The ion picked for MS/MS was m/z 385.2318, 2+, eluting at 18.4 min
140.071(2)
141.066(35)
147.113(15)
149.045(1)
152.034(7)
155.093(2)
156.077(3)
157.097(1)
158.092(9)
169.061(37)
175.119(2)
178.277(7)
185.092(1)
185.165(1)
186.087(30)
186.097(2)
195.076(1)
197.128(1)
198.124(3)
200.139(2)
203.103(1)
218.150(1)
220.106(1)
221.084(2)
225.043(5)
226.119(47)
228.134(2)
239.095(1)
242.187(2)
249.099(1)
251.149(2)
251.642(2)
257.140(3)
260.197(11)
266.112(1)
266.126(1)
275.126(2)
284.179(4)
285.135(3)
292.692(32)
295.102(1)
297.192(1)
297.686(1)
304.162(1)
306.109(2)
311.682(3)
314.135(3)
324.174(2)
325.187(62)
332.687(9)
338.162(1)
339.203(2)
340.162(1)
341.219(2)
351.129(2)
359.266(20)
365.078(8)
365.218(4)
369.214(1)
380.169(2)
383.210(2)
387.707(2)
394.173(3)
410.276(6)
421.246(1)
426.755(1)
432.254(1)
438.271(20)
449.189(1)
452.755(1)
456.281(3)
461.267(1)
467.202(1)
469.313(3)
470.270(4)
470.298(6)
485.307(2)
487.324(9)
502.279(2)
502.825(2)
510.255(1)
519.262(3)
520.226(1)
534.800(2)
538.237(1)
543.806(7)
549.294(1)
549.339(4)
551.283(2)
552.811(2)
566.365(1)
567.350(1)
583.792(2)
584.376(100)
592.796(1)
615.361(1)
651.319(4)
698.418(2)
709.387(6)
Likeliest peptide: ANPQVLK
How sure: 99%
Error: -0.4 ppm; Backbone bonds with an ion: 6 of 6; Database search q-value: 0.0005; Observed mass: 768.449 Da
Assignments:
| m/z | ion |
|---|---|
| 584.376 | y5 |
| 325.187 | internal PQV |
| 226.119 | internal PQ |
| 169.061 | b2-17 |
| 292.692 | y5^2 |
| 186.087 | b2 |
| 438.271 | internal PQVL |
| 359.266 | y3 |
| 147.113 | y1 |
| 260.197 | y2 |
| 487.324 | y4 |
| 158.092 | a2 |
| 470.298 | y4-17 |
| 284.179 | y5-17^2 |
| 469.313 | y4-18 |
| 394.173 | b4-17 |
| 198.124 | internal PQ-28 |
| 698.418 | y6 |
| 200.139 | internal QV-28 |
| 341.219 | internal QVL |
| 228.134 | internal QV |
| 242.187 | y2-18 |
| 266.112 | b3-17 |
| 340.162 | internal NPQ |
| 567.350 | y5-17 |

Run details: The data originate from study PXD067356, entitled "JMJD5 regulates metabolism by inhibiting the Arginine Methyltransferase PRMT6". The study covers Homo sapiens and Mus musculus. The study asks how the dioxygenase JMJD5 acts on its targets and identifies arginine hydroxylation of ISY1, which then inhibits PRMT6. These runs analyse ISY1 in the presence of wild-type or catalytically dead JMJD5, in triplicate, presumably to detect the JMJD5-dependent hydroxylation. Conditions of this sample: genotype: JMJD5 wild type. Proteolytic enzyme: trypsin. The instrument was Orbitrap Fusion Lumos, and the fragmentation method was HCD.